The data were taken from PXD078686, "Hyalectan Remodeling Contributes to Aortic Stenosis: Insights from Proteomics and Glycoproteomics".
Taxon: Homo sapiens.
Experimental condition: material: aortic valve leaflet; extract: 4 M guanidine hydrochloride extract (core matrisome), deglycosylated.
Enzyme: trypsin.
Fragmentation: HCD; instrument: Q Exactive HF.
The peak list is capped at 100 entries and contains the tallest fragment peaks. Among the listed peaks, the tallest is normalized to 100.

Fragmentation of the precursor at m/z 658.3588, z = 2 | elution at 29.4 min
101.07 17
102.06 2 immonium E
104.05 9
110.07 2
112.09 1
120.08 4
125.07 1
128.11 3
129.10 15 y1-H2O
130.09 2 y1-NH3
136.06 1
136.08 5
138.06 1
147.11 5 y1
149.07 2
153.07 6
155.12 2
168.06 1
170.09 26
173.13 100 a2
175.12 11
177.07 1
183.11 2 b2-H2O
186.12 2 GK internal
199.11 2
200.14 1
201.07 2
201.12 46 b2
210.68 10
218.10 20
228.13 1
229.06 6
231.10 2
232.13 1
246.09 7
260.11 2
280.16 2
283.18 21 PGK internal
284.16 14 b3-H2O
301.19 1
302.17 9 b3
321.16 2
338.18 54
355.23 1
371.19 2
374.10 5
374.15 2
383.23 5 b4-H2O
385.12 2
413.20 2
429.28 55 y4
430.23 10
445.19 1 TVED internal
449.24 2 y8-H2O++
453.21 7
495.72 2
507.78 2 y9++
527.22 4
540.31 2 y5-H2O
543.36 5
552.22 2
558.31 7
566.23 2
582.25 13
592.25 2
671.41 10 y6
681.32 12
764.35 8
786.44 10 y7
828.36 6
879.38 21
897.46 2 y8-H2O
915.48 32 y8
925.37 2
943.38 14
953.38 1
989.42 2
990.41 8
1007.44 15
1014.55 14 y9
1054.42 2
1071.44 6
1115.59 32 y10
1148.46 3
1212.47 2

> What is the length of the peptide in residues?
It has 12 residues.

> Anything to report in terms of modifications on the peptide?
No.

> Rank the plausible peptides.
{"TVTVEDLEPGKK": "99%"}

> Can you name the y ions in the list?
y1, y4, y6, y7, y8, y9 and y10.